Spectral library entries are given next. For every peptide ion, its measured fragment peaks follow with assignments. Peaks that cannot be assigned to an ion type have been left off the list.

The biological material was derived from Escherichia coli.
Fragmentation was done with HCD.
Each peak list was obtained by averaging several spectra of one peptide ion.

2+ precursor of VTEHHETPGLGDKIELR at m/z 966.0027
-----
175.120 <24> [y1]
288.204 <32> [y2]
439.231 <15> [a4]
467.227 <25> [b4]
576.292 <23> [a5]
604.286 <36> [b5]
658.427 <43> [y5]
732.899 <20> [y13++]
733.327 <37> [b6]
801.424 <41> [y14++]
816.369 <21> [b7-H2O]
834.377 <41> [b7]
957.004 <56> [precursor-H2O++]
1097.638 <100> [y10]
1198.686 <55> [y11]
1273.584 <14> [b12]
1327.729 <54> [y12]
1464.789 <43> [y13]
-----
Certainty: 99%